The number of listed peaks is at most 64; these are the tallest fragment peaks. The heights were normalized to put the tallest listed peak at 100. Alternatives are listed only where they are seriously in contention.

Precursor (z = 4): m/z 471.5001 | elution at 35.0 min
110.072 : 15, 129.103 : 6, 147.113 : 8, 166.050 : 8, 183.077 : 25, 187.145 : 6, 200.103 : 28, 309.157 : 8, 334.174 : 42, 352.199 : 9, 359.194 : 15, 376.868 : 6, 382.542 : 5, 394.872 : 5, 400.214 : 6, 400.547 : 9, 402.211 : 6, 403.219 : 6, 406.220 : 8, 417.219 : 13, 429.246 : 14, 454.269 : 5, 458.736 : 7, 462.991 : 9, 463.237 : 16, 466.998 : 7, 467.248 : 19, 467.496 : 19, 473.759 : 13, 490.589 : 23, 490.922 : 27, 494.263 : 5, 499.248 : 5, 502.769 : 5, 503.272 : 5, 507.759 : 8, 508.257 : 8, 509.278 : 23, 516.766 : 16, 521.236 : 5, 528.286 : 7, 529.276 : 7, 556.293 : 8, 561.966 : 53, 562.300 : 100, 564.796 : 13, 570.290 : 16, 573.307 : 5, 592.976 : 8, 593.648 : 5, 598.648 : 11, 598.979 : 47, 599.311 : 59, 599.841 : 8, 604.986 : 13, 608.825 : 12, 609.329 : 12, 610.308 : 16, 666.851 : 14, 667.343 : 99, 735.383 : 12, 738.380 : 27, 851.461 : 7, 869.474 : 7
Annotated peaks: 110.072 (immonium H), 129.103 (y1-H2O), 147.113 (y1), 183.077 (b2-NH3), 200.103 (b2), 309.157 (PPN internal), 334.174 (y6^2+), 352.199 (b7-H2O^2+), 359.194 (y3), 382.542 (b11^3+), 406.220 (b12^3+), 466.998 (parent-H2O^4+), 467.248 (parent-NH3^4+), 467.496 (parent-NH3^4+ isotope), 490.589 (y14^3+), 490.922 (y14^3+ isotope), 507.759 (b10-H2O^2+), 508.257 (b10-NH3^2+), 516.766 (b10^2+), 521.236 (PPNPD internal), 528.286 (y15^3+), 529.276 (y10-H2O^2+), 561.966 (y16^3+), 562.300 (y16^3+ isotope), 564.796 (b11-NH3^2+), 570.290 (y5), 573.307 (b11^2+), 608.825 (b12^2+), 609.329 (b12^2+ isotope), 610.308 (y12^2+), 666.851 (y13^2+), 667.343 (y6), 735.383 (y14^2+), 738.380 (y7), 851.461 (y8)
Peptide: AQTLHIGSSHLAPPNPDK
Estimated confidence: 99%
Mods: none
Elemental formula: C82H131N25O26
Matched intensity: 68%
Backbone bonds with an ion: 11 of 17
Species: Homo sapiens
Neutral mass: 1881.971 Da
Order not shown by the fragments: A1-Q2, G7-H10, P14-N15, P16-D17

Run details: Species sampled: Homo sapiens. The peptide ions were fragmented by HCD.